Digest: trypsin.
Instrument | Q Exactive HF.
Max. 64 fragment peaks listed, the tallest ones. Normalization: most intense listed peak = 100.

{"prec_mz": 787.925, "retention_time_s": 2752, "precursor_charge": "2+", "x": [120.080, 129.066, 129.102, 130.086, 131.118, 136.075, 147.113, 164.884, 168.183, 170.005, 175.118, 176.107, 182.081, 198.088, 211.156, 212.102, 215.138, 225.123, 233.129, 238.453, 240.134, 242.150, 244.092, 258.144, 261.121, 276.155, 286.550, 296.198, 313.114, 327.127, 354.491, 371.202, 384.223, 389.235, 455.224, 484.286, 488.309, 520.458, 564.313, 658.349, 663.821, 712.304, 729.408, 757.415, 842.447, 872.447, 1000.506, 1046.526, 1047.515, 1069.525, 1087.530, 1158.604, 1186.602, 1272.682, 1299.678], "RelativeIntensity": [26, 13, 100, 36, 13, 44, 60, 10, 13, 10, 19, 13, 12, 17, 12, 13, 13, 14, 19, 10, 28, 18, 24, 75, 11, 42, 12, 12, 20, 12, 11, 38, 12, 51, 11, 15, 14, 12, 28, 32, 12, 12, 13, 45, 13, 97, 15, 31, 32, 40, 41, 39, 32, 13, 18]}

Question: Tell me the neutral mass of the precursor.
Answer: 1573.835 Da, i.e. (m/z − 1.00728) × 2.

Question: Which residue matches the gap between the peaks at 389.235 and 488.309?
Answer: The gap amounts to 99.074; the matching residue is valine (V) at residue mass 99.068.

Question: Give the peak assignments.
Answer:
mz,ion
147.113,y1 +K
276.155,y2 +E
389.235,y3 +L
488.309,y4 +V
371.202,b3 +RVD
484.286,b4 +I
658.349,b6 +SS
757.415,b7 +V
872.447,b8 +D
1000.506,b9 +Q
1087.530,b10 +S
1186.602,b11 +V
1299.678,b12 +L
129.102,y1-H2O
130.086,y1-NH3
258.144,y2-H2O
1069.525,b10-H2O
1158.604,a11
244.092,int. DQ

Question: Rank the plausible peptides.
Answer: RVDISSVDQSVLEK
ID confidence: very high, 99%